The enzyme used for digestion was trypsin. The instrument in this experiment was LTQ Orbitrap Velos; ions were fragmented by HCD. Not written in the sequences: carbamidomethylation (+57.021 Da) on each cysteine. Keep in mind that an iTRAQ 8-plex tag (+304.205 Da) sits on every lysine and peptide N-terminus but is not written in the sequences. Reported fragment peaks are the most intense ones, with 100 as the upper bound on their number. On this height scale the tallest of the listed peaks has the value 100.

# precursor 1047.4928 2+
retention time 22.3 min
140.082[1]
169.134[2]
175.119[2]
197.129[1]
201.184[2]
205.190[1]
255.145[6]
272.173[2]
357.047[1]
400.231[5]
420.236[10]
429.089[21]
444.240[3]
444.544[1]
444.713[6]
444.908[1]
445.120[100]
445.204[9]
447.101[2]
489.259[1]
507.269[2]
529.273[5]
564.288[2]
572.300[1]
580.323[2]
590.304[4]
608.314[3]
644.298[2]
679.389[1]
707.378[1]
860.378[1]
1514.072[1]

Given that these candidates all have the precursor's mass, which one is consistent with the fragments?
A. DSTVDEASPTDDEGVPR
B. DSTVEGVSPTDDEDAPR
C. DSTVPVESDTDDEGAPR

Option C: DSTVPVESDTDDEGAPR. Match counts for b and y ions: 7 for A, 6 for B and 10 for C.

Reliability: secure
Assigned peaks: b1+ 420.236, y2-NH3+ 255.145, y4+ 400.231, y5+ 529.273, b3-H2O+ 590.304, b3+ 608.314, b2+ 507.269, y6+ 644.298, a3+ 580.323, y1+ 175.119, y2+ 272.173, y8+ 860.378, b2-H2O+ 489.259, b4+ 707.378, a4+ 679.389